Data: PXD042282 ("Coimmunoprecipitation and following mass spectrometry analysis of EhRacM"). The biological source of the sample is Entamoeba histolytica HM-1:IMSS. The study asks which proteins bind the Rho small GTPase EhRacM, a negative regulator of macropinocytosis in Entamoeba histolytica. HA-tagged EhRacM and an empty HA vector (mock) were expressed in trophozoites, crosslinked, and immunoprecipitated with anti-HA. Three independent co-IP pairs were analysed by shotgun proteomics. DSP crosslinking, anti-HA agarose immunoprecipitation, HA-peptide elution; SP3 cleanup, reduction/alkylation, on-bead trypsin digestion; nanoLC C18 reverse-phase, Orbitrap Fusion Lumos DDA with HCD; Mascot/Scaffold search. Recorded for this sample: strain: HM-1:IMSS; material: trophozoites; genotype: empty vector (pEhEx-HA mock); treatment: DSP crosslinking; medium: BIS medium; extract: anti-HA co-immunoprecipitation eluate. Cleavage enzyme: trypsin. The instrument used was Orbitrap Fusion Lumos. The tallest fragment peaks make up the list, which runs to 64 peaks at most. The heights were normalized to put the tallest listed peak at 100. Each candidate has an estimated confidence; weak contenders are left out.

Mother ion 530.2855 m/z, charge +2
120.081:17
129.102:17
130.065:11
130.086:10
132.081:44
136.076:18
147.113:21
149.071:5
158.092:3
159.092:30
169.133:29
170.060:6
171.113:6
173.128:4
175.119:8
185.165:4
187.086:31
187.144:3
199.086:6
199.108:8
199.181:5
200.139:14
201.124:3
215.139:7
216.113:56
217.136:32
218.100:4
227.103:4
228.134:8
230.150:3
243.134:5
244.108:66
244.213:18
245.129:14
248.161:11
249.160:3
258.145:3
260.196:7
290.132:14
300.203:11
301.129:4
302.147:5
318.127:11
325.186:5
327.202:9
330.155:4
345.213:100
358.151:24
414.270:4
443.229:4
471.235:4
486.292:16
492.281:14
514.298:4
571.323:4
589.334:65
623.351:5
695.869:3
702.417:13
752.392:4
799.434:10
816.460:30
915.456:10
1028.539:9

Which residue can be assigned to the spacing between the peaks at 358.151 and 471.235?
Between the peaks lies a gap of 113.084, matching leucine or isoleucine (L/I), for which the residue mass is 113.084.

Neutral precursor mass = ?
By the relation M = (m/z − 1.00728) × 2, M is 1058.556 Da.

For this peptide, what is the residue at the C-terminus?
K = lysine.

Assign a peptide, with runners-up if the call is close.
{"GWNLPFPTK": 0.99}

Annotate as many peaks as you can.
120.08: F immonium | 129.10: y1-H2O | 130.09: y1-NH3 | 147.11: y1 | 159.09: W immonium | 171.11: internal PT-CO | 199.11: internal PT | 200.14: internal NL-CO | 216.11: a2 | 228.13: internal NL | 230.15: y2-H2O | 244.11: b2 | 245.13: internal PF | 248.16: y2 | 301.13: internal WN | 325.19: internal NLP | 327.20: y3-H2O | 330.16: a3 | 345.21: y3 | 358.15: b3 | 443.23: internal PFPT | 471.24: b4 | 492.28: y4 | 571.32: y5-H2O | 589.33: y5 | 702.42: y6 | 799.43: y7-NH3 | 816.46: y7
Probable second peptide in the scan: IMWMLYEHPELK (3+), giving 260.20: y2 | 486.29: y4 | 623.35: y5 | 752.39: y6 | 915.46: y7 | 1028.54: y8